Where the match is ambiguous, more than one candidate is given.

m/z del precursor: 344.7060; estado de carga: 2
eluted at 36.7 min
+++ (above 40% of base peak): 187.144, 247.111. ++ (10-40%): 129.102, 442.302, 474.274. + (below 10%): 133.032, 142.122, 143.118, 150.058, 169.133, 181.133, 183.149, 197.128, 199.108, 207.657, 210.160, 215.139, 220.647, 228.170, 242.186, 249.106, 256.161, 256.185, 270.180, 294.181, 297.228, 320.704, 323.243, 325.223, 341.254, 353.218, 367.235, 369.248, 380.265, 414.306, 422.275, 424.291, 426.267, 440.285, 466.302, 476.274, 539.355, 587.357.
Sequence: TIKVPM
Probability correct: 0.50
Other contenders: TLKVPM, 0.20
These differ only by I and L, which have the same mass.
Annotation, taking the likeliest candidate: [(150.06, "y1"), (187.14, "a2"), (197.13, "b2-H2O"), (215.14, "b2"), (228.17, "internal KV"), (242.19, "internal IK"), (247.11, "y2"), (270.18, "b5²⁺"), (294.18, "y5²⁺"), (325.22, "b3-H2O"), (341.25, "internal IKV"), (414.31, "a4"), (424.29, "b4-H2O"), (442.30, "b4"), (474.27, "y4"), (539.36, "b5"), (587.36, "y5")]

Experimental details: organism=Homo sapiens. These are HCD spectra.